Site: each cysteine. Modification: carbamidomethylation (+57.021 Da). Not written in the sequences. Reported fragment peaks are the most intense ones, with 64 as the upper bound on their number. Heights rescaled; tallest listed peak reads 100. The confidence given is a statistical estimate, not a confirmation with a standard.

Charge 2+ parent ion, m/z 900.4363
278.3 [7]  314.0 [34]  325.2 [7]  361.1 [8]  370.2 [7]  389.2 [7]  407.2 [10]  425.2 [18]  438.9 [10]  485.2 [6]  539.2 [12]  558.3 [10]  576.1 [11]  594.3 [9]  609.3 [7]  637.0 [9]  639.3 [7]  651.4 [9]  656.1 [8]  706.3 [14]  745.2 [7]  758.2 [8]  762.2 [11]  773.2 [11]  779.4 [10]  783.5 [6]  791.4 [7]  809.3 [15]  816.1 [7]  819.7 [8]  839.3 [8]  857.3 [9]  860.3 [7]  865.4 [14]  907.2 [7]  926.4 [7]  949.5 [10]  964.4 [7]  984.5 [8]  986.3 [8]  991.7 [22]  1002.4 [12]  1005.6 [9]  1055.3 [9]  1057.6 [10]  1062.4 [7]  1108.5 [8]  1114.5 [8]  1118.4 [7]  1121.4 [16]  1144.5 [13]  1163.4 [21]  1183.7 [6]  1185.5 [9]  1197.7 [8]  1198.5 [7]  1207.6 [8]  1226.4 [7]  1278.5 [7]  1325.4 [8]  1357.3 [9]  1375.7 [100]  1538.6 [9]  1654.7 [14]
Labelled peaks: y7 at 779.4 | y9 +PD at 991.7 | y10 +A at 1062.4 | y11 +T at 1163.4 | y12 +D at 1278.5 | y13 +P at 1375.7 | y16^2 +DTH at 865.4 | b4 at 425.2 | b6 +PD at 637.0 | b8 +TA at 809.3 | b15 at 1538.6 | y8-18^2 at 438.9 | b4-18 at 407.2 | b8-18 at 791.4
What it could be:
  ADTHPDTAPDVAAYLDK (confidence 99%)
Mods: none; Elemental formula: C78H118N20O29; Error: +11.5 ppm; Explained intensity: 36%; Protein match: Ankyrin repeats (3 copies) family protein (CGC20_14120, A0A504X6V7); Species: Leishmania donovani; Measured neutral mass: 1798.858 Da

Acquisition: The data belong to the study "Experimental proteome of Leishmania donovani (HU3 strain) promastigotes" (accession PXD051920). Source organism: Leishmania donovani. Sample conditions: strain: HU3; material: promastigote cells; time: mid-logarithmic growth phase; medium: RPMI with 10% fetal bovine serum and hemin. Cleavage enzyme: trypsin. Acquired on LTQ Orbitrap Velos. Fragments were measured at unit resolution, so match them within 0.5 m/z.